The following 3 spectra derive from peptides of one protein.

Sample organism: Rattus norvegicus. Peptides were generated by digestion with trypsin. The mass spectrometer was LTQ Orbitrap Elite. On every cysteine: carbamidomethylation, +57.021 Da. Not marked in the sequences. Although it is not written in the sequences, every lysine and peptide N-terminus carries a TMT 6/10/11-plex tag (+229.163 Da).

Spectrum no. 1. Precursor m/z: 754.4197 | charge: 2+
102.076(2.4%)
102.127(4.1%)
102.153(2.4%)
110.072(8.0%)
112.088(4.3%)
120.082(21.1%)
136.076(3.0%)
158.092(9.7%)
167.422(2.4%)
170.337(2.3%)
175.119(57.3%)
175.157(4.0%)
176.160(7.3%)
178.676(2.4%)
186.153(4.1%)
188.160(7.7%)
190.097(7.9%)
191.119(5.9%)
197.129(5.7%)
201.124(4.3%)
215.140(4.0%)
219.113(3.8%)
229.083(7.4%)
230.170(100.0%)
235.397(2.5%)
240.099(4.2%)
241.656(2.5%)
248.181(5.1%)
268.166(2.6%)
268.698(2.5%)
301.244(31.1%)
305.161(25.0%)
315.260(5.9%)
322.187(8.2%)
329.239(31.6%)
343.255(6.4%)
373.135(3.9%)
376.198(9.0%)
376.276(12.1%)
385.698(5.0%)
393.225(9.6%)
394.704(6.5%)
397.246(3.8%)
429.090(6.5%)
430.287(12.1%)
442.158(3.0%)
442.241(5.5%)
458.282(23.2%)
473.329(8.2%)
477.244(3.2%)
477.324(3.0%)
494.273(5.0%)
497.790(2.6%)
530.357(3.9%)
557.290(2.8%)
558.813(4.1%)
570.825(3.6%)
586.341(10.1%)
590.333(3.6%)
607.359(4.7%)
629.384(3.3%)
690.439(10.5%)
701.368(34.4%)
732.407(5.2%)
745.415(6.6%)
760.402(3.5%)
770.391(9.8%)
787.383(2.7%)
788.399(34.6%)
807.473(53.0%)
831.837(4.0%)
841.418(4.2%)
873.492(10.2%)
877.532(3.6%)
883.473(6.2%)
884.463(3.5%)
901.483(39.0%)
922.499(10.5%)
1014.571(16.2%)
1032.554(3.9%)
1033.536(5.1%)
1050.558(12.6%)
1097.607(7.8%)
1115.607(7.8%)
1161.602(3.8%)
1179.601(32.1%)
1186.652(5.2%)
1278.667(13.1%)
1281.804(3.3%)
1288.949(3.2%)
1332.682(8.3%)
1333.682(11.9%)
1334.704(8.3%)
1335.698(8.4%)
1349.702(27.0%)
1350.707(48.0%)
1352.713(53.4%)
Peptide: VEQDSLLTAFR (confidence 99%)
Peaks accounted for: y1+ 175.119; y2+ 322.187; y3+ 393.225; y4+ 494.273; y5+ 607.359; y7+ 807.473; y8+ 922.499; y9+ 1050.558; y10+ 1179.601; b1+ 329.239; b2+ 458.282; b3+ 586.341; b4+ 701.368; b5+ 788.399; b6+ 901.483; b7+ 1014.571; b8+ 1115.607; b9+ 1186.652; y1-NH3+ 158.092; y2-NH3+ 305.161; y3-NH3+ 376.198; y4-NH3+ 477.244; y5-NH3+ 590.333; y9-H2O+ 1032.554; y9-NH3+ 1033.536; b5-H2O+ 770.391; b6-H2O+ 883.473; b6-NH3+ 884.463; b8-H2O+ 1097.607; a1+ 301.244; a2+ 430.287; a5+ 760.402; a6+ 873.492; precursor-H2O++ 745.415; int AF-CO 191.119; int LT-H2O 197.129; int SL 201.124; int LT 215.140; int AF 219.113; int EQD 373.135; imm. R-NH3 112.088; imm. F 120.082; cleaved tag 230.170

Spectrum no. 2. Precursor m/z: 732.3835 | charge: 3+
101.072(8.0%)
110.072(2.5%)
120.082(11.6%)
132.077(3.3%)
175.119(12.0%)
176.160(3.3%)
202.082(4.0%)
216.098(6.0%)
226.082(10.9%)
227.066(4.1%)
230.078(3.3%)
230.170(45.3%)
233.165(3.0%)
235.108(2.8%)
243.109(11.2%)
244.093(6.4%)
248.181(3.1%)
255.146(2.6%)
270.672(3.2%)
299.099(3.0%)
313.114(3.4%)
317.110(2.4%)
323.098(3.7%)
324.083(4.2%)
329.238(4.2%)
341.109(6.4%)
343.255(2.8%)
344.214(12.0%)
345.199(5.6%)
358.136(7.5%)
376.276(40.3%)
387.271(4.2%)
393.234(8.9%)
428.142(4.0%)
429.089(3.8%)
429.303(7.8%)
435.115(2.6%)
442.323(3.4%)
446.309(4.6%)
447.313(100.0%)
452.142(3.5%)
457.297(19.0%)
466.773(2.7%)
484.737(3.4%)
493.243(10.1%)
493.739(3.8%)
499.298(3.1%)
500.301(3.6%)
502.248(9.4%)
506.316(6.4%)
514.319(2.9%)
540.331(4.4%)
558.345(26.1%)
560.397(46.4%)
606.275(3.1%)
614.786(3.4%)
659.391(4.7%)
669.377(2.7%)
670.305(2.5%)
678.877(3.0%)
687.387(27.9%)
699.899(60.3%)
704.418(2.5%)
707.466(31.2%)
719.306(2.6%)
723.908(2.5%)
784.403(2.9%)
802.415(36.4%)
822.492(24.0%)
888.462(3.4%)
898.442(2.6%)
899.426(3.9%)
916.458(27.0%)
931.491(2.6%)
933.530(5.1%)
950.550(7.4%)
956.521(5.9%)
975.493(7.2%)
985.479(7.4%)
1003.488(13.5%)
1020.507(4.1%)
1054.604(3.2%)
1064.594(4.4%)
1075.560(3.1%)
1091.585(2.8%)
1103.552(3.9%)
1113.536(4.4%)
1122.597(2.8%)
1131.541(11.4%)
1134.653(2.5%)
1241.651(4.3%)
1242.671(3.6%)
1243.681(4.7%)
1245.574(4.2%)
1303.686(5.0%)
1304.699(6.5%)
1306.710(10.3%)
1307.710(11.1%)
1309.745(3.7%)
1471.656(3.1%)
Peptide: NLTEDNSQNQDFIAK (confidence 99%)
Peaks accounted for: y1+ 376.276; y2+ 447.313; y3+ 560.397; y4+ 707.466; y5+ 822.492; y6+ 950.550; y7+ 1064.594; b1+ 344.214; b2+ 457.297; b3+ 558.345; b4+ 687.387; b5+ 802.415; b6+ 916.458; b7+ 1003.488; b8+ 1131.541; y6-NH3+ 933.530; y6-H2O++ 466.773; b3-H2O+ 540.331; b4-H2O+ 669.377; b5-H2O+ 784.403; b6-H2O+ 898.442; b6-NH3+ 899.426; b7-H2O+ 985.479; b8-H2O+ 1113.536; b11-NH3+ 1471.656; a2+ 429.303; a4+ 659.391; a6+ 888.462; a7+ 975.493; a8+ 1103.552; int NS 202.082; int SQ 216.098; int DN 230.078; int QN 243.109; int QD 244.093; int DNS-H2O 299.099; int DNS 317.110; int NQD 358.136; imm. Q 101.072; imm. F 120.082; cleaved tag 230.170

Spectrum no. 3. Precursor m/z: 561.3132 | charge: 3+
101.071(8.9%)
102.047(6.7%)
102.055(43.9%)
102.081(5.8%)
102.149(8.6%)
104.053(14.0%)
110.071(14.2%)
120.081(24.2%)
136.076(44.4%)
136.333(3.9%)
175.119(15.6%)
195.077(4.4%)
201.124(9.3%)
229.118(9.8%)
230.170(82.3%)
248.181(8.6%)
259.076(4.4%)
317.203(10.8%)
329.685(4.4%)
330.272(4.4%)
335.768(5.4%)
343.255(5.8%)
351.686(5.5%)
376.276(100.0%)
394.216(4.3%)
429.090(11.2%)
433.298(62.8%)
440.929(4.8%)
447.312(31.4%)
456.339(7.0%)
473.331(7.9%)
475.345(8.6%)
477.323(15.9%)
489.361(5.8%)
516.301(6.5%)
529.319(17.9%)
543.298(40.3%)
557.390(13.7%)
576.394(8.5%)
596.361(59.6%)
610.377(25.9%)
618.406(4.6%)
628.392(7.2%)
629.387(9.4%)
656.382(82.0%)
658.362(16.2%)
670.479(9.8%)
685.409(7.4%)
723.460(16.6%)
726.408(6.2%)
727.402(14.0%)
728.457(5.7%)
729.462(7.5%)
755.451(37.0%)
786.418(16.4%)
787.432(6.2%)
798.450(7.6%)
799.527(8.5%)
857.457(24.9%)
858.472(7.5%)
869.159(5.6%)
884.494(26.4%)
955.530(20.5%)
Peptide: SPELVEAMYGK (confidence 99%)
Peaks accounted for: y1+ 376.276; y2+ 433.298; y3+ 596.361; y4+ 727.402; b1+ 317.203; b3+ 543.298; b4+ 656.382; b5+ 755.451; b6+ 884.494; b7+ 955.530; int VE-CO 201.124; int VE 229.118; imm. E 102.055; imm. M 104.053; imm. Y 136.076; cleaved tag 230.170

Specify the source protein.
Ataxin-10 (Atxn10, Q9ER24).

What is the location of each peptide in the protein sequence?
VEQDSLLTAFR (123-133), SPELVEAMYGK (227-237), NLTEDNSQNQDFIAK (424-438).

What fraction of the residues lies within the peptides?
They cover 8% of the protein, 37 of its 475 residues.